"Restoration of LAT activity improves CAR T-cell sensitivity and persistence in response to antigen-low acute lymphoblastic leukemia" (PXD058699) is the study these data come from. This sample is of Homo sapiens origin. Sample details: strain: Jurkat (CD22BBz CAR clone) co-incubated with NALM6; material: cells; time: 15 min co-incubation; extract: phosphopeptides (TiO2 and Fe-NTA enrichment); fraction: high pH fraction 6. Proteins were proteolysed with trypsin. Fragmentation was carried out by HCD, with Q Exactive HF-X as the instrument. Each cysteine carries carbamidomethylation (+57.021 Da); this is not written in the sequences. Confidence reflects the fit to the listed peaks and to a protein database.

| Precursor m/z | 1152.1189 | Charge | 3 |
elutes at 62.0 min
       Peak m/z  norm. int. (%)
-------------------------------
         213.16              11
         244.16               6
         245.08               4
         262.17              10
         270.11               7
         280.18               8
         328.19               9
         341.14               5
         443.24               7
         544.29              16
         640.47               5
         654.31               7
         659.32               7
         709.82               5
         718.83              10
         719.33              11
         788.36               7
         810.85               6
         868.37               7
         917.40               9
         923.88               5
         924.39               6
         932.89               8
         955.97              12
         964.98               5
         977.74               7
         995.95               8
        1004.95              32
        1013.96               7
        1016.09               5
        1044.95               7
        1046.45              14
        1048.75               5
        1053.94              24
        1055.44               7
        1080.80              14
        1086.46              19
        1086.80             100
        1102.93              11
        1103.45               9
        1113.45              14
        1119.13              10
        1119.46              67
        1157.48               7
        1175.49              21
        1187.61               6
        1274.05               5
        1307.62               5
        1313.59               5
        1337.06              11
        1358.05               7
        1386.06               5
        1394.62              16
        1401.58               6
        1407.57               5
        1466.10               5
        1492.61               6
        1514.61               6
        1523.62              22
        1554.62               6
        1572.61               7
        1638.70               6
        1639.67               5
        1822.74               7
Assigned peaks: 280.18: y2 | 443.24: y3 | 544.29: y4 | 659.32: y5 | 788.36: y6 | 917.40: y7 | 1046.45: y8 | 1175.49: y9 | 1307.62: y10 | 654.31: y10²⁺ | 718.83: y11²⁺ | 213.16: b2 | 328.19: b3 | 1492.61: b12 | 262.17: y2-H2O | 1157.48: y9-H2O | 709.82: y11-H2O²⁺ | 810.85: y13-H3PO4²⁺ | 868.37: y14-H3PO4²⁺ | 932.89: y15-H3PO4²⁺ | 1274.05: y20-H3PO4²⁺ | 1386.06: y22-H3PO4²⁺ | 1572.61: y25-H3PO4²⁺ | 1394.62: b12-H3PO4 | 1638.70: b14-H3PO4 | 1119.46: p-H3PO4³⁺ | 719.33: y11²⁺ M+1
Candidate: VLDEEGS(+79.97)ER(+6.02)EFDEDS(+79.97)DEK(+4.03)EEEEDTYEK(+4.03)
Posterior probability: 99%
Mods: phosphorylation on S7, a heavy SILAC label on R9, phosphorylation on S15, a SILAC label on K18 and a SILAC label on K27
Elemental formula: C128[13C]6H192[2H]8N32O70P2
Error: +2.8 ppm
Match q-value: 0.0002
From protein: 17S U2 SnRNP complex component HTATSF1 (HTATSF1, O43719)
Location: 610-636
Species: Homo sapiens